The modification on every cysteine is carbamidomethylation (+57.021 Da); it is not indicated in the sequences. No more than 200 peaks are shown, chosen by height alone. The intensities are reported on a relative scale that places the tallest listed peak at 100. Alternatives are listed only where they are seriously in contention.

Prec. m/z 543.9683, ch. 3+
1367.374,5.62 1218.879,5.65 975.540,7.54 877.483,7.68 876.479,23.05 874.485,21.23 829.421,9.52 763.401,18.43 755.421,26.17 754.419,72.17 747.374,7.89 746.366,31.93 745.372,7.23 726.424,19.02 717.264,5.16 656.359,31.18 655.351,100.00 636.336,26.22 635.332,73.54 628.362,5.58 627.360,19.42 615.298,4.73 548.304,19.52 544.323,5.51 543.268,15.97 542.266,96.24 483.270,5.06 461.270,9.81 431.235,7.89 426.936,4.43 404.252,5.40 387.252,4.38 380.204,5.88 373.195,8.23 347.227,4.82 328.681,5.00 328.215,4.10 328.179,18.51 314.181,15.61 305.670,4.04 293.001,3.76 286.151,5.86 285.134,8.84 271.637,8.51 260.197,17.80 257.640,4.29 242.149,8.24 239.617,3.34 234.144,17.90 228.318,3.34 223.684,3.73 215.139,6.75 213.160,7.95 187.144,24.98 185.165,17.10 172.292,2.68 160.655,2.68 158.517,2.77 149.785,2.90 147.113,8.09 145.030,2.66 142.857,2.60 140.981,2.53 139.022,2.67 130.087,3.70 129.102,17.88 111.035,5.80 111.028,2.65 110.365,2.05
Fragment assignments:
ion	m/z
y1-18	129.102
y1-17	130.087
y1	147.113
int IV-28	185.165
int IV	213.160
y2	234.144
int QI	242.149
b4^2+	271.637
b2	286.151
b5^2+	328.179
b5^2+ M+1	328.681
y3	347.227
y8-18^2+	373.195
y4	404.252
y5	461.270
b4	542.266
b4 M+1	543.268
y6	548.304
a5	627.360
a5 M+1	628.362
y7	635.332
y7 M+1	636.336
b5	655.351
b5 M+1	656.359
a6	726.424
y8-17	746.366
y8-17 M+1	747.374
b6	754.419
b6 M+1	755.421
y9	876.479
y9 M+1	877.483
y10	975.540
Peptide: REQQIVIQSSGGLSK (prob. 99%)
Formula: C68H120N22O24
Monoisotopic mass: 1628.8846 Da
Precursor mass error: -0.9 ppm
Share of listed intensity explained: 75%
Bonds covered: 11 of 14
From protein: Stress-70 protein, mitochondrial (HSPA9, P38646)
Protein positions: 541-555
Organism: Homo sapiens

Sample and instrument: Derived from Homo sapiens. The experiment used HCD for fragmentation.